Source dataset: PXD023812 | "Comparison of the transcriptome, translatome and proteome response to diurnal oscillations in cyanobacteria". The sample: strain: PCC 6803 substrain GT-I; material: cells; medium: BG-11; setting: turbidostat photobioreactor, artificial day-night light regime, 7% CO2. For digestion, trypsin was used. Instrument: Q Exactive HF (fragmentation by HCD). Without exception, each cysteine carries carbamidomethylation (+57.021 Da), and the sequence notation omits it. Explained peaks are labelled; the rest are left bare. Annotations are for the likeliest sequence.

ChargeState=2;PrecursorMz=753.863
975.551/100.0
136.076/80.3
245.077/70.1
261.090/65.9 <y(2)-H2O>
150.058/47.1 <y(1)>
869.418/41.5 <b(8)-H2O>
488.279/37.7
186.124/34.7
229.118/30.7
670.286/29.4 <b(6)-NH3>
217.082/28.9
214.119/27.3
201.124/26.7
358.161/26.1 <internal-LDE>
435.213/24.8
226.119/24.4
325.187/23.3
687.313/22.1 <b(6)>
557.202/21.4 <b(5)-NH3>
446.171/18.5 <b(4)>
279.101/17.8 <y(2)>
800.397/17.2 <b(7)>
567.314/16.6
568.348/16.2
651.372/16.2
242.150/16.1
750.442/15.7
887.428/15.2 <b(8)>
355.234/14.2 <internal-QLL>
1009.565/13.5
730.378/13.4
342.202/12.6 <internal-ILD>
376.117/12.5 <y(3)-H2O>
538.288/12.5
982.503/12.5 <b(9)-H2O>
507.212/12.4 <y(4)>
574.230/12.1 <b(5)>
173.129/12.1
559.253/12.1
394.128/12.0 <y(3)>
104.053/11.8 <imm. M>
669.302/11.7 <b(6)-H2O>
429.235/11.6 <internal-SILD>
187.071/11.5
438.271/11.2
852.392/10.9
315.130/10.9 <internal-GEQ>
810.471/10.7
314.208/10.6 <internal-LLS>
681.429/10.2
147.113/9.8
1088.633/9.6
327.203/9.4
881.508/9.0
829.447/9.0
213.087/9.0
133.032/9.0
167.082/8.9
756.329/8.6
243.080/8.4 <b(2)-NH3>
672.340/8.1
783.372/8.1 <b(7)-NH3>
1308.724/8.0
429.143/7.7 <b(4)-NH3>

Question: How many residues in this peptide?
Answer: The peptide has 13 residues.

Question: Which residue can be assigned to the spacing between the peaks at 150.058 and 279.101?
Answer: Taking the difference yields 129.043, in agreement with glutamate (E), residue mass 129.043.

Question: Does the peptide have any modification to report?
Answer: Modifications to report: none.

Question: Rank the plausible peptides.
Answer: QMGEQLLSILDEM, probability 0.99
Probable second peptide in the scan: NVLQLIEAAGYLPQVIEYVK (3+, m/z 754.09): y(1) (147.113), b(2) (214.119), b(3) (327.203), y(4) (538.288), b(5) (568.348), y(5) (651.372), b(6) (681.429), y(6) (750.442), b(7) (810.471), b(8) (881.508), y(8) (975.551), b(10) (1009.565), y(9) (1088.633), y(11) (1308.724)